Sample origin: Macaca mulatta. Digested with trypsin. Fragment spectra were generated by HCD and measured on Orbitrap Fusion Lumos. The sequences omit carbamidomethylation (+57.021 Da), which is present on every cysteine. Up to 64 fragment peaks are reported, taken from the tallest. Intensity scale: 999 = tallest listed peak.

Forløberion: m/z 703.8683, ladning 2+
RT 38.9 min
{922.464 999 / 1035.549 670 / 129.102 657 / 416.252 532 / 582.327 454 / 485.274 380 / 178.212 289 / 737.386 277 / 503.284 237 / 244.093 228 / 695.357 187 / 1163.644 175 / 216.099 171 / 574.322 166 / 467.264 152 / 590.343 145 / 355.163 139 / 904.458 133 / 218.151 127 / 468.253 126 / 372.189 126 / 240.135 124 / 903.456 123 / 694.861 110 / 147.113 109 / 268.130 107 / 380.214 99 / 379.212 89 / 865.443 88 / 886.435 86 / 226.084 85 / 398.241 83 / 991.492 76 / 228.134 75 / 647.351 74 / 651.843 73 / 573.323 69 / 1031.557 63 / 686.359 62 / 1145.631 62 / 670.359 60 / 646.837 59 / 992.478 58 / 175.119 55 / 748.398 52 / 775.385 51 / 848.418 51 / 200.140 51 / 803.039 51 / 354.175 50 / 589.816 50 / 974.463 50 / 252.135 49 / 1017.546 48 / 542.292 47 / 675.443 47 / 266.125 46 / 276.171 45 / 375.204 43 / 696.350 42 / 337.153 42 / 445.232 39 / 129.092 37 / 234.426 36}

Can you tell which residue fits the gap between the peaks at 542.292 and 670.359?
Delta = 128.067; match: glutamine (Q) (residue mass 128.059).

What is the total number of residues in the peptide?
13 residues.

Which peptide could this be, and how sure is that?
NEKLGQYASPTAK (firm)

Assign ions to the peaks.
922.464 y9; 1035.549 y10; 129.102 y1-H2O; 416.252 y4; 582.327 y11^2+; 485.274 b4; 737.386 y7; 503.284 y5; 244.093 b2; 695.357 p-NH3^2+; 1163.644 y11; 216.099 a2; 574.322 y6; 467.264 b4-H2O; 355.163 b3-NH3; 904.458 b8; 218.151 y2; 372.189 b3; 694.861 p-H2O^2+; 147.113 y1; 865.443 y8; 226.084 b2-H2O; 398.241 y4-H2O; 991.492 b9; 573.323 y11-H2O^2+; 1145.631 y11-H2O; 670.359 b6; 848.418 y8-NH3; 200.140 y2-H2O; 354.175 b3-H2O; 974.463 b9-NH3; 1017.546 y10-H2O; 542.292 b5

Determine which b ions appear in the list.
b2, b3, b4, b5, b6, b8 and b9.

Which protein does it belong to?
Complement C4-B preproprotein (C4B, H9YW54), residues 688 to 700; it is shared, with other genes numbering 3.

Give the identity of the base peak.
For m/z 922.464, the assignment is y9: the last 9 residues (GQYASPTAK), charge 1+.